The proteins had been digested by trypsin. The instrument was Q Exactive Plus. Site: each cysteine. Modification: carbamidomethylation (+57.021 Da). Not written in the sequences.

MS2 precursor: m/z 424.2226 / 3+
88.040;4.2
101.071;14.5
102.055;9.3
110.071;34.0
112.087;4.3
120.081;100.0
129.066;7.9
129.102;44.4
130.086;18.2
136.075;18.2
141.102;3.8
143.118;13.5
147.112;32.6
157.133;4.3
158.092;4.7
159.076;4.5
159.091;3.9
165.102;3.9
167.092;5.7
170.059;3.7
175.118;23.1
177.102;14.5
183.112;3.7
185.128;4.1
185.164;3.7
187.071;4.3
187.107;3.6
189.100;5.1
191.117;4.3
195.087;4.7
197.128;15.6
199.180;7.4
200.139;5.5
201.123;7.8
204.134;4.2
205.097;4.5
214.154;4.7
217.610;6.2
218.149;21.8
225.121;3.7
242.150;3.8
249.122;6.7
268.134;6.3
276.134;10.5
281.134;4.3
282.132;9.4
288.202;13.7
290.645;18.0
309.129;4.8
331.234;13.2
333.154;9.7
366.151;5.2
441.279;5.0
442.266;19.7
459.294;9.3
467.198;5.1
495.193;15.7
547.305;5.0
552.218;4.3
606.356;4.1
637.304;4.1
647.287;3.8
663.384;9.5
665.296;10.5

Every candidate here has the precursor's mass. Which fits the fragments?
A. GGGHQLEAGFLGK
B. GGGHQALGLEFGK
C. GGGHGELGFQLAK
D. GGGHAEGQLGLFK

C
For the b and y ions, the match counts are 3 for A, 3 for B, 11 for C and 3 for D.

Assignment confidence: almost certain, 99%
Annotated peaks: {"101.071": "immonium Q", "102.055": "immonium E", "110.071": "immonium H", "120.081": "immonium F", "129.102": "y1-H2O", "130.086": "y1-NH3", "147.112": "y1", "157.133": "internal-LA-CO", "159.076": "internal-GE-CO", "167.092": "internal-GH-CO", "177.102": "internal-GF-CO", "185.128": "internal-LA", "187.071": "internal-GE", "195.087": "internal-GH", "200.139": "y2-H2O", "201.123": "y2-NH3", "205.097": "internal-GF", "214.154": "internal-QL-CO", "218.149": "y2", "242.150": "internal-QL", "276.134": "internal-FQ", "281.134": "a4", "309.129": "b4", "331.234": "y3", "333.154": "b8 2+", "366.151": "b5", "441.279": "y4-H2O", "442.266": "y4-NH3", "459.294": "y4", "467.198": "a6", "495.193": "b6", "606.356": "y5", "637.304": "a8", "647.287": "b8-H2O", "663.384": "y6", "665.296": "b8"}